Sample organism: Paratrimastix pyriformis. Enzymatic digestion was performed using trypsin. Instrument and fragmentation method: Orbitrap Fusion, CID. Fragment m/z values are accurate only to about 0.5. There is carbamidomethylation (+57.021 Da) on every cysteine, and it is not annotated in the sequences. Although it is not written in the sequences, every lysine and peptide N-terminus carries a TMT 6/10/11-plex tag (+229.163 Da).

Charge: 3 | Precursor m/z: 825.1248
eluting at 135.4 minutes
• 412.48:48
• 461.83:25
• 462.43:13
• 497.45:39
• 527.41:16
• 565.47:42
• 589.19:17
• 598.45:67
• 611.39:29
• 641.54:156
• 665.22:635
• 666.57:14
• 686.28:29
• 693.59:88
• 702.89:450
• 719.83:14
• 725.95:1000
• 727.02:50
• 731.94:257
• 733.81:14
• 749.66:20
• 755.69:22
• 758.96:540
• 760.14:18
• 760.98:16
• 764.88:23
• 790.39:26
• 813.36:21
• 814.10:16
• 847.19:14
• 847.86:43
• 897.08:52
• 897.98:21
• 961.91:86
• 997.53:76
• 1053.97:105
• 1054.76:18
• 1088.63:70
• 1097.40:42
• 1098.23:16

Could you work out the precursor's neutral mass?
The expression (m/z − 1.00728) × 3 evaluates to 2472.353 Da.

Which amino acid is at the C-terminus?
Tyrosine, i.e. Y.

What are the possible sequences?
DVLEHVALDKDVEALSVY (prob. 99%)

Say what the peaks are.
b5^2 (412.48), b6^2 (461.83), b7^2 (497.45), b9^2 (611.39), b13^3 (641.54), b14^3 (665.22), b4 (686.28), b15^3 (702.89), b16^3 or y11-18^2 (731.94), b12^2 (897.08), b13^2 (961.91), b15^2 (1053.97), b16^2 (1097.40)

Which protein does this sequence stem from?
L-type lectin-like domain-containing protein (PAPYR_3401, A0ABQ8URN2), residues 366 to 383.

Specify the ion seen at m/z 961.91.
The ion observed at m/z 961.91 is b13^2. It represents the first 13 residues (DVLEHVALDKDVE), charge 2+.